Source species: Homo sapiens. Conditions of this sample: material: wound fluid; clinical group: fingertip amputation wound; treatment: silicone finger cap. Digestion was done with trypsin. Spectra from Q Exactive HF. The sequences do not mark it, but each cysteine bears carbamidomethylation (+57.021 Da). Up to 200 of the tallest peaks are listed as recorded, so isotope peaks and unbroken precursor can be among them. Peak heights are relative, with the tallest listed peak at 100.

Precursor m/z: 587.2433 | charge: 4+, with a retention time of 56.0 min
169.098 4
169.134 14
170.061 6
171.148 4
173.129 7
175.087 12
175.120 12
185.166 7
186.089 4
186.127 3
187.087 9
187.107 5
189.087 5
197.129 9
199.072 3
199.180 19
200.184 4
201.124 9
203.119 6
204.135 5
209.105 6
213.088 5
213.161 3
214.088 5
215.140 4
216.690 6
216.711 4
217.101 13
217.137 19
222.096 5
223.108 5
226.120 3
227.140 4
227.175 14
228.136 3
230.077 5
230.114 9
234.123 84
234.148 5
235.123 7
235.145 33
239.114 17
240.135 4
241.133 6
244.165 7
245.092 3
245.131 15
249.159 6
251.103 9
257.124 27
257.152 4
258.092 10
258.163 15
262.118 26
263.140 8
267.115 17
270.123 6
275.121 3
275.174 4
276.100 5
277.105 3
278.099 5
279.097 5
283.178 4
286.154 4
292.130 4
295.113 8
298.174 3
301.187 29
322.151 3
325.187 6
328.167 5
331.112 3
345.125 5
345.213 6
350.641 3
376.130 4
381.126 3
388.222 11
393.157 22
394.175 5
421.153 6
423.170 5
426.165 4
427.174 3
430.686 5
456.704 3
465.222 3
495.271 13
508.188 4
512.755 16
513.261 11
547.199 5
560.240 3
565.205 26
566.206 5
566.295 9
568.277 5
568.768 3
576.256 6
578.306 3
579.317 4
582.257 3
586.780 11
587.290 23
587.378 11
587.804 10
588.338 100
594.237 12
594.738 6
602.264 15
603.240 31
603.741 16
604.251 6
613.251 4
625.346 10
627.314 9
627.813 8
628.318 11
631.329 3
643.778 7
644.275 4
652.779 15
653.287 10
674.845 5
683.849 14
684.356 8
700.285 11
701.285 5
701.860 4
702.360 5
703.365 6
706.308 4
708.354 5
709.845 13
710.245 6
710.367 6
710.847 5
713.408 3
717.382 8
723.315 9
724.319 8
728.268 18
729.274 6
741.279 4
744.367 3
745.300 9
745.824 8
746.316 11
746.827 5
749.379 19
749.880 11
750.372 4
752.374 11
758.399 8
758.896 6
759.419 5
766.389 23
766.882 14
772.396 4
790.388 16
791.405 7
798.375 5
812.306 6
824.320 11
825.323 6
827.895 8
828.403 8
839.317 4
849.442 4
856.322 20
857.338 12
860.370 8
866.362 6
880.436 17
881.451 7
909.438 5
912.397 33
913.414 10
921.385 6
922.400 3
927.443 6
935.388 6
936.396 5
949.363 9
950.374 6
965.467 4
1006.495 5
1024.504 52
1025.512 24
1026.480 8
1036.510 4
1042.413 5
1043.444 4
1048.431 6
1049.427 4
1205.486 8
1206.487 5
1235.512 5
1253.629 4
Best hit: SPCYGYQWVSEEHEEAHHT - 0.99
PTMs: only the fixed ones
Calculated monoisotopic mass: 2344.9444 Da
Matched intensity: 16%
Cleavages seen: 11 of 18
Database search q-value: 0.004
From protein: Alpha-2-macroglobulin (A2M, P01023)
Taxon: Homo sapiens
Annotation: y_2-H2O = 239.11 | y_2 = 257.12 | b_3 = 345.13 | y_7++ = 430.69 | y_4 = 465.22 | b_4 = 508.19 | b_5-H2O = 547.20 | b_5 = 565.21 | b_5 13C = 566.21 | y_5-H2O = 576.26 | y_10-H2O++ = 594.24 | y_10-H2O++ 13C = 594.74 | y_10++ = 603.24 | y_10++ 13C = 603.74 | y_11-H2O++ = 643.78 | y_11-H2O++ 13C = 644.28 | y_11++ = 652.78 | y_11++ 13C = 653.29 | y_6 = 723.32 | y_6 13C = 724.32 | b_6 = 728.27 | b_6 13C = 729.27 | y_12++ = 745.82 | b_7-NH3 = 839.32 | b_7 = 856.32 | y_7 = 860.37 | b_8 = 1042.41 | y_10 = 1205.49 | y_10 13C = 1206.49